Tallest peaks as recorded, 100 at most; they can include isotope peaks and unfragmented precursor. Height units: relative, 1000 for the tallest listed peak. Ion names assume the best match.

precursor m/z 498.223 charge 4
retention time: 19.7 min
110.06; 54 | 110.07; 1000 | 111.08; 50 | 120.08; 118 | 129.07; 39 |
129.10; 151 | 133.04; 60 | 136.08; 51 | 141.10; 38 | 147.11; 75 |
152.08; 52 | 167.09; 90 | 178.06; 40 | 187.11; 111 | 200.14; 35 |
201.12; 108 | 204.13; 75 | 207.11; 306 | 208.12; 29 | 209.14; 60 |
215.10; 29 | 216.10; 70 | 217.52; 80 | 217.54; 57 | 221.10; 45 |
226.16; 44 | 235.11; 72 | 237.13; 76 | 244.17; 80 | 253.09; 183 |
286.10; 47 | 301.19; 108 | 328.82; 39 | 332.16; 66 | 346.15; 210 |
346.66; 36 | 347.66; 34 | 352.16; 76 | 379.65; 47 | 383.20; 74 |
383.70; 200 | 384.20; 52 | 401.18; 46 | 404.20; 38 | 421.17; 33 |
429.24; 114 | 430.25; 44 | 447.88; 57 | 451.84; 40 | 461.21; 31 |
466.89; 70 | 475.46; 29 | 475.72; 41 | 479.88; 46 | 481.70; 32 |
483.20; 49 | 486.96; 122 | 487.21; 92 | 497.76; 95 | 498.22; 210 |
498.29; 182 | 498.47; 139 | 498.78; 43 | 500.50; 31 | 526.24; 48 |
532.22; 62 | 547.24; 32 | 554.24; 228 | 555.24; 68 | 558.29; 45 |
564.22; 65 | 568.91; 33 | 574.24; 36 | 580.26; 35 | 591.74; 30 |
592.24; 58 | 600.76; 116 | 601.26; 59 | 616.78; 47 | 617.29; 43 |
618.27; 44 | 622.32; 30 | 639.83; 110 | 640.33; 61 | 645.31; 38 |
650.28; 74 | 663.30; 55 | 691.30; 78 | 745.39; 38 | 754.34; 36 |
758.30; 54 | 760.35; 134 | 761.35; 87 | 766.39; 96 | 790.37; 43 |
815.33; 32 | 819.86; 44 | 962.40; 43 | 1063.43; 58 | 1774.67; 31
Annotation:
* 110.07 = imm(H)
* 111.08 = imm(H)+i
* 120.08 = imm(F)
* 129.10 = y1-18
* 133.04 = imm(C(cam))
* 147.11 = y1
* 187.11 = internal DV-28
* 209.14 = internal HV-28
* 215.10 = internal DV
* 226.16 = y2-18
* 237.13 = internal HV
* 244.17 = y2
* 253.09 = b2
* 346.15 = b6(2+)
* 346.66 = b6(2+)+i
* 352.16 = b3
* 379.65 = y5(2+)
* 404.20 = y3
* 481.70 = y7(2+)
* 483.20 = b4
* 526.24 = a5
* 532.22 = y8(2+)
* 554.24 = b5
* 555.24 = b5+i
* 564.22 = y4
* 591.74 = y9-18(2+)
* 592.24 = y9-17(2+)
* 600.76 = y9(2+)
* 601.26 = y9(2+)+i
* 616.78 = b11(2+)
* 617.29 = b11(2+)+i
* 618.27 = y15(3+)
* 650.28 = y10(2+)
* 663.30 = a6
* 691.30 = b6
* 754.34 = y12(2+)
* 758.30 = y5
* 790.37 = b7
* 815.33 = y6
* 819.86 = y13(2+)
* 962.40 = y7
* 1063.43 = y8
Call: HDVMAHVHTFGH[Carbamidomethyl]C[Carbamidomethyl]C[Carbamidomethyl]PK (favoured, 75%)

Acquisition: Sample from Homo sapiens. The digesting enzyme was trypsin. For these measurements the instrument was Q Exactive and fragmentation was done by HCD.